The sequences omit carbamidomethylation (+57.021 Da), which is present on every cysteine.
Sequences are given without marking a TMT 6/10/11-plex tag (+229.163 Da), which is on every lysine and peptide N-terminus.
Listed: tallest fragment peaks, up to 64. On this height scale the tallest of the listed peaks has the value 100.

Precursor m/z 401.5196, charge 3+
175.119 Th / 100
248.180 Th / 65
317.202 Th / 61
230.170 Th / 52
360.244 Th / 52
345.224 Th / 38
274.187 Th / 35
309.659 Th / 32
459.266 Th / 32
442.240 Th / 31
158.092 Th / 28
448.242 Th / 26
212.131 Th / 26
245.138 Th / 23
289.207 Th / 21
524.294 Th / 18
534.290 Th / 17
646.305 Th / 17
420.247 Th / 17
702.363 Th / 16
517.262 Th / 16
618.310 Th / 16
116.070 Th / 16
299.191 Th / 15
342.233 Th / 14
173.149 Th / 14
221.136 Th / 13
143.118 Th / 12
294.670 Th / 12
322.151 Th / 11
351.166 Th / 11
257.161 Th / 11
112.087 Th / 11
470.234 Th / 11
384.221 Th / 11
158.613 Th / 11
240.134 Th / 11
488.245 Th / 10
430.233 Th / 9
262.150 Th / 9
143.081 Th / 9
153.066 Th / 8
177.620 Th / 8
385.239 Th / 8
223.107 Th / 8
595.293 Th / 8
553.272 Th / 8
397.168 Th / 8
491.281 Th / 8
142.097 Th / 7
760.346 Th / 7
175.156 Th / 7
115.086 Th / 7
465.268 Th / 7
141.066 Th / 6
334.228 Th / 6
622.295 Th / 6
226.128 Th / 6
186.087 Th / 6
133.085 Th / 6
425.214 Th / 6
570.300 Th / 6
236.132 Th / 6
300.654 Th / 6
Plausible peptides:
#1 SMS[+79.9663]ENAVR | near certain, 98%
Calculated mass: 1201.5365 Da
Error: +0.4 ppm
Explained intensity: 47%
Species: Homo sapiens
Stretches of unproven order: S3-E4
Identified fragments:
y1 175.119
b1 317.202
whole tag 230.170
y3 345.224
y2 274.187
y4 459.266
y4-NH3 442.240
y1-NH3 158.092
b2 448.242
a1 289.207
b4-H3PO4 646.305
a2 420.247
b3-H3PO4 517.262
y2-NH3 257.161
immonium R-NH3 112.087
b2-H2O 430.233
b5-H3PO4 760.346
int(NA) 186.087
y5-H2O 570.300

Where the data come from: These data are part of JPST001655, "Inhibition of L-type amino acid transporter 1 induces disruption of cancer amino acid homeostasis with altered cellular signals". Sampled organism(s): Homo sapiens. Phosphoproteomics of three human biliary tract cancer cell lines treated briefly with the LAT1 inhibitor JPH203 versus untreated controls. Cells were treated for 15 or 30 minutes to find immediate phosphorylation signaling changes. The sample: material: biliary tract cancer cells; strain: KKU-100; time: 15 min; extract: Fe(III)-IMAC phosphopeptide enrichment. Proteins were proteolysed with trypsin. Spectra from Q Exactive.